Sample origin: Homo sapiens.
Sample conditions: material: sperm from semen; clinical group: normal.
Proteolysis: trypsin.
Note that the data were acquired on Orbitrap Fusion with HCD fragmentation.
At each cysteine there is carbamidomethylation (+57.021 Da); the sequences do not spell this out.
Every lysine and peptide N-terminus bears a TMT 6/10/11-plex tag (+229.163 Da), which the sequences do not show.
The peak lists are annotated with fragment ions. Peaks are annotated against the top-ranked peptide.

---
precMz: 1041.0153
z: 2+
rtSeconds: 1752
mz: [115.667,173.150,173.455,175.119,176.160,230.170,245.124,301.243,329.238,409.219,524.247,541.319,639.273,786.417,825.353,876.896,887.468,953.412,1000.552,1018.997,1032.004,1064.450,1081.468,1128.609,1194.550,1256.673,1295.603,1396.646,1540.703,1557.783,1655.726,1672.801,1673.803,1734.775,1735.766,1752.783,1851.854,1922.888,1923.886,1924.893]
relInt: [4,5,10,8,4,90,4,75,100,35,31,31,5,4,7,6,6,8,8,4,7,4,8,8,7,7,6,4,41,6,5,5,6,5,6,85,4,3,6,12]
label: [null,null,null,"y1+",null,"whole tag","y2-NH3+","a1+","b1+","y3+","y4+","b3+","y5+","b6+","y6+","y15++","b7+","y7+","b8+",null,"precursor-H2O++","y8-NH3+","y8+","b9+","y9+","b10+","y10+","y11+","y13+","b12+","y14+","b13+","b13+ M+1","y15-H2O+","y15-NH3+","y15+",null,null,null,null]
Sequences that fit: {"VPDGSTTLQQWDDFSR": "secure, 99%"}
Mods: only the fixed ones; Molecular formula: C88[13C]4H138N23[15N]O31; Theoretical neutral mass: 2080.0064 Da; Intensity explained: 93%; Cleavages seen: 13 of 15; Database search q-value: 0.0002; From protein: Tektin-2 (TEKT2, Q9UIF3); Taxon: Homo sapiens; Measured neutral mass: 2080.016 Da